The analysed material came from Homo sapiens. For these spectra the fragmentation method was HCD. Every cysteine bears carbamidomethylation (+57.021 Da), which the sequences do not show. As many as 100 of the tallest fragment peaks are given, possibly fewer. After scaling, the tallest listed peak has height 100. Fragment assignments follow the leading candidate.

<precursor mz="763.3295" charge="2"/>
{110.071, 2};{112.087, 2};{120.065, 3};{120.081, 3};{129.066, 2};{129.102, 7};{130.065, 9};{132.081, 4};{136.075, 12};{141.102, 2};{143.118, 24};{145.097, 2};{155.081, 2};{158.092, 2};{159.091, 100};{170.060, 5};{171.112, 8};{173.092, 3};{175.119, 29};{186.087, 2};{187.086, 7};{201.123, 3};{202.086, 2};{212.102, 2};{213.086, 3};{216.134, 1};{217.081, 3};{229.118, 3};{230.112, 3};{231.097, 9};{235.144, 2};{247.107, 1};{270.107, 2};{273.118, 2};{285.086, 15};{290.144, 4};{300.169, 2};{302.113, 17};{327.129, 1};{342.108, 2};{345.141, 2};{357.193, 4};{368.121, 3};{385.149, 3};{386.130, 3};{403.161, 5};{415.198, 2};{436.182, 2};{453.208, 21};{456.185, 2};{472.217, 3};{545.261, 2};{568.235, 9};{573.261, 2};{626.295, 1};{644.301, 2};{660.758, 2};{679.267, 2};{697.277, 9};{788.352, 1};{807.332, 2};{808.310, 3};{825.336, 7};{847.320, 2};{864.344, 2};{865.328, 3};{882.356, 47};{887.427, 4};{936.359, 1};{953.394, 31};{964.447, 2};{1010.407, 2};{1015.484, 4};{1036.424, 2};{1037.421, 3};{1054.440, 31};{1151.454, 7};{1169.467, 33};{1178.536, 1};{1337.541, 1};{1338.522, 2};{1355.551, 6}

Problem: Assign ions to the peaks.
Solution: 175.119 -> y1; 290.144 -> y2; 453.208 -> y3; 568.235 -> y4; 697.277 -> y5; 825.336 -> y6; 882.356 -> y7; 953.394 -> y8; 1054.440 -> y9; 1169.467 -> y10; 1355.551 -> y11; 171.112 -> b2; 357.193 -> b3; 472.217 -> b4; 573.261 -> b5; 644.301 -> b6; 158.092 -> y1-NH3; 273.118 -> y2-NH3; 436.182 -> y3-NH3; 679.267 -> y5-H2O; 807.332 -> y6-H2O; 808.310 -> y6-NH3; 864.344 -> y7-H2O; 865.328 -> y7-NH3; 936.359 -> y8-NH3; 1036.424 -> y9-H2O; 1037.421 -> y9-NH3; 1151.454 -> y10-H2O; 1337.541 -> y11-H2O; 1338.522 -> y11-NH3; 626.295 -> b6-H2O; 143.118 -> a2; 129.066 -> int(AG); 145.097 -> int(TA-CO); 155.081 -> int(TA-H2O); 173.092 -> int(TA); 186.087 -> int(GQ); 212.102 -> int(TAG-H2O); 217.081 -> int(DT); 230.112 -> int(TAG); 300.169 -> int(LW); 302.113 -> int(WD); 345.141 -> int(DTAG); 385.149 -> int(WDT-H2O); 403.161 -> int(WDT); 415.198 -> int(LWD); 112.087 -> imm R-NH3; 136.075 -> imm Y; 159.091 -> imm W

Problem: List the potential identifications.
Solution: GLWDTAGQEDYDR
Match confidence: 0.99